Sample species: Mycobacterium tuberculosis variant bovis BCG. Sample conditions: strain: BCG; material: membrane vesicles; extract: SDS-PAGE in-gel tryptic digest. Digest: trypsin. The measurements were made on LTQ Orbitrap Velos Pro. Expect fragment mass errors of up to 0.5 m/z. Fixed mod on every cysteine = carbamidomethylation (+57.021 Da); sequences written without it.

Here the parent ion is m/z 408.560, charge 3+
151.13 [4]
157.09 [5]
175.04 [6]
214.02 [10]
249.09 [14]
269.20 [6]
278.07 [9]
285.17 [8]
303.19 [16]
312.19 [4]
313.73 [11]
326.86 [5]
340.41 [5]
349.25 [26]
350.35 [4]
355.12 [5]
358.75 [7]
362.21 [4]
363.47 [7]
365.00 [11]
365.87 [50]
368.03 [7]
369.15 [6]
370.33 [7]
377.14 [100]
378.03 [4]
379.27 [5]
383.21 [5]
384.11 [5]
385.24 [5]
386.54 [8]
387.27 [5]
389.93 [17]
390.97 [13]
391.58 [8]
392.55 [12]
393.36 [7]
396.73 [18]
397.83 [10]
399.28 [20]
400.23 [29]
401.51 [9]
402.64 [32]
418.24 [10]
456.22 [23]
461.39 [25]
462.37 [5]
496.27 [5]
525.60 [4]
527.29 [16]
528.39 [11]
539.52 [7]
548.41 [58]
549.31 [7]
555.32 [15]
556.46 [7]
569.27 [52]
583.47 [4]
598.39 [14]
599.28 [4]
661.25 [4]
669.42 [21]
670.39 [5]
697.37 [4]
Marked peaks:
| m/z | ion |
|---|---|
| 303.19 | y2 |
| 418.24 | y3 |
| 555.32 | y4 |
| 313.73 | y5^2 |
| 697.37 | y6 |
| 349.25 | y6^2 |
| 285.17 | b2 |
| 527.29 | b4 |
| 598.39 | b5 |
| 669.42 | b6 |
| 400.23 | y3-H2O |
| 370.33 | a3 |
| 461.39 | b8^2 or y8-H2O^2 |
| 402.64 | parent-H2O^3 |
| 556.46 | y4 13C |
| 599.28 | b5 13C |
| 670.39 | b6 13C |
Top candidate: RQLEAAHDRK (secure)
PTMs: none; Formula: C50H86N20O16; Bond coverage: 6 of 9; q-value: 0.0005; Order not shown by the fragments: R1-Q2, L3-E4, R9-K10